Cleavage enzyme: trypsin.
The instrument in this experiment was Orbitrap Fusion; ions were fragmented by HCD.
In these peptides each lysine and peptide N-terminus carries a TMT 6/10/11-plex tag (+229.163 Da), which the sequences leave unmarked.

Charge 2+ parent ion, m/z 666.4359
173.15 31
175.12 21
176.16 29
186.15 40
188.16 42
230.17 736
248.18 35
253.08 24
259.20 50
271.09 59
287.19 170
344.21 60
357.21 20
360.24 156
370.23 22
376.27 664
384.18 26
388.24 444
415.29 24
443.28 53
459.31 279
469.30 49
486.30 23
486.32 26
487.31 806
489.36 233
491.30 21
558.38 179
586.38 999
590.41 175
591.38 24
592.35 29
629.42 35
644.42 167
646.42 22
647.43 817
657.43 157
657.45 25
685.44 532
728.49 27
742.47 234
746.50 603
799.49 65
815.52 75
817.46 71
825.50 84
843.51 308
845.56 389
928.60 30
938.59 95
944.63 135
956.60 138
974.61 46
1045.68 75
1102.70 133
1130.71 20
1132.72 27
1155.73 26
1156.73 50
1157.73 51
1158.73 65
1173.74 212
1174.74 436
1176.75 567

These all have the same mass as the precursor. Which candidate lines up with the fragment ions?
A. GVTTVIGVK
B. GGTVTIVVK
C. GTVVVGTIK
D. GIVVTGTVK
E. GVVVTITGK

The answer is GTVVVGTIK, option C. The b and y ions that match come to 6 for A, 5 for B, 16 for C, 4 for D and 6 for E.

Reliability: near certain
Fragment ions: 586.38: b4 | 647.43: y4 | 487.31: b3 | 230.17: whole tag | 376.27: y1 | 746.50: y5 | 685.44: b5 | 388.24: b2 | 845.56: y6 | 843.51: b7 | 459.31: a3 | 742.47: b6 | 489.36: y2 | 558.38: a4 | 590.41: y3 | 287.19: b1 | 657.43: precursor-H2O++ | 360.24: a2 | 956.60: b8 | 944.63: y7 | 938.59: b8-H2O | 825.50: b7-H2O | 815.52: a7 | 1045.68: y8 | 259.20: a1 | 469.30: b3-H2O | 629.42: y4-H2O | 928.60: a8 | 728.49: y5-H2O | 370.23: b2-H2O | 357.21: internal-VVGT